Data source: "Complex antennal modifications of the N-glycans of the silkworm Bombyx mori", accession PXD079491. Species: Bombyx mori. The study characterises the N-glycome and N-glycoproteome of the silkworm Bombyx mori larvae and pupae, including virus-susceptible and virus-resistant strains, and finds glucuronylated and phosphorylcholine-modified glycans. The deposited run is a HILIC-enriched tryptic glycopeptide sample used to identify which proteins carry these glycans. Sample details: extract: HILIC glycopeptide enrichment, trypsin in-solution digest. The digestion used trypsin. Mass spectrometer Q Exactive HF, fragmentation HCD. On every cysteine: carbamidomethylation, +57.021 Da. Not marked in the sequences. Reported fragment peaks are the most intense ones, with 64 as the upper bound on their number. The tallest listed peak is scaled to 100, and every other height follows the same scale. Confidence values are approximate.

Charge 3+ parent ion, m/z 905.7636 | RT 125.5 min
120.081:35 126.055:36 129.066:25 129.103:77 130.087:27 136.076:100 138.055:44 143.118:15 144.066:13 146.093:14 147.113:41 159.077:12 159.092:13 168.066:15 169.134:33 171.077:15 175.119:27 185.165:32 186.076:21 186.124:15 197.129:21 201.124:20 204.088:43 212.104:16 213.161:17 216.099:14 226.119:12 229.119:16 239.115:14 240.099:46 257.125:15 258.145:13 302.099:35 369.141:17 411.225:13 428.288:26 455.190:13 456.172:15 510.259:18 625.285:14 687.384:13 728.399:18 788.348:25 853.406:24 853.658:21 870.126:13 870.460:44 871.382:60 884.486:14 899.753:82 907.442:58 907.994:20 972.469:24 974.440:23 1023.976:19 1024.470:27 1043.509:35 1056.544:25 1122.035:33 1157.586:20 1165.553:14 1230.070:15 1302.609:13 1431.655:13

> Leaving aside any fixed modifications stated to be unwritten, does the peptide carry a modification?
No modification to report.

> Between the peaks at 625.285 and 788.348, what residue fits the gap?
The distance between the peaks is 163.063, which fits the residue mass of tyrosine (Y), 163.063.

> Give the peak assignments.
y1	147.113
y4	510.259
y5	625.285
y6	788.348
y8	972.469
y9	1043.509
y11	1302.609
y12	1431.655
y17^2+	974.440
y18^2+	1023.976
y20^2+	1122.035
y21^2+	1165.553
y22^2+	1230.070
b2	257.125
y1-H2O	129.103
y1-NH3	130.087
y2-H2O	258.145
b2-H2O	239.115
b2-NH3	240.099
b3-NH3	369.141
b4-H2O	455.190
b4-NH3	456.172
precursor-H2O^3+	899.753
int. PVVD	411.225
Y immonium	136.076
y18^2+ M+1	1024.470

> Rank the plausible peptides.
QQESPVVDESGKECVAALYDYAEK - 99%